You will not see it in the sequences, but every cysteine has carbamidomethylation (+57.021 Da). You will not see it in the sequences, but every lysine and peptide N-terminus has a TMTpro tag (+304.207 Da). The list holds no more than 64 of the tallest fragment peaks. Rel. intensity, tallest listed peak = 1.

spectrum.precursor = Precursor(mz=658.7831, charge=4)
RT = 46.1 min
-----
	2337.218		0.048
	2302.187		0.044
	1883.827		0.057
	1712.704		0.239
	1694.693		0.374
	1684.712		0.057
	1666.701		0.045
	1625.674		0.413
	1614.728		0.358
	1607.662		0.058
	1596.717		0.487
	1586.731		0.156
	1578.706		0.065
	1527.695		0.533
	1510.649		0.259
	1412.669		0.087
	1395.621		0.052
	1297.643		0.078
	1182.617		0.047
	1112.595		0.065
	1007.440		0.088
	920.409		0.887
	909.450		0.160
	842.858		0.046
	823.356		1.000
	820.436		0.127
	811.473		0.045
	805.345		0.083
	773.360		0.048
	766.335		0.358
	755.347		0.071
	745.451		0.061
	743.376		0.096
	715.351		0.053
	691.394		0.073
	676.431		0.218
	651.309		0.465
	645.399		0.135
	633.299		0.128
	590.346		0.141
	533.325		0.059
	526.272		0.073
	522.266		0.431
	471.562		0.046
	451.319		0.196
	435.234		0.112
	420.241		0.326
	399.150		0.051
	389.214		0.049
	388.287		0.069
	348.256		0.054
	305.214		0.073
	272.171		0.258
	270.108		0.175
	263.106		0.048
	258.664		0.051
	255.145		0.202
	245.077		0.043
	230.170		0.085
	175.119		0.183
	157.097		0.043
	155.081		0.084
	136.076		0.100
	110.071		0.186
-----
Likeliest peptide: DLGTEHRS[+79.9663]DDDSPGDESYPR
Match probability: 95%
Other candidates: none
Theoretical neutral mass: 2631.1047 Da
Precursor error: -0.5 ppm
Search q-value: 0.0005
Marked peaks:
110.071,imm(H)
136.076,imm(Y)
155.081,int(PG)
175.119,y1
245.077,int(DE)
255.145,y2-NH3
270.108,int(PGD)
272.171,y2
305.214,tag ion
399.150,int(PGDE)
420.241,b1
435.234,y3
522.266,y4
533.325,b2
590.346,b3
633.299,y5-H2O
651.309,y5
691.394,b4
766.335,y6
805.345,y7-H2O
820.436,b5
823.356,y7
920.409,y8
1007.440,y9
1182.617,b8-H3PO4
1297.643,b9-H3PO4
1395.621,b9
1412.669,b10-H3PO4
1510.649,b10
1527.695,b11-H3PO4
1607.662,b11-H2O
1614.728,b12-H3PO4
1625.674,b11
1684.712,a12
1694.693,b12-H2O
1712.704,b12
1883.827,b15-H3PO4

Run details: Sample from Rattus norvegicus. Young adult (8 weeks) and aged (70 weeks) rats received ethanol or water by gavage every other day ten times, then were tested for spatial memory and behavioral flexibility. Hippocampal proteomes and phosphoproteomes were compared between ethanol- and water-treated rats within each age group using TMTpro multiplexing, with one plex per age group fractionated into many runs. Sample details: material: hippocampus; time: aged (70 weeks old at start); extract: phosphopeptide enrichment; tmt mix: ethanol gavage and water gavage rats; fraction: 11. Protease for the digest: trypsin. Mass spectrometer: Q Exactive HF.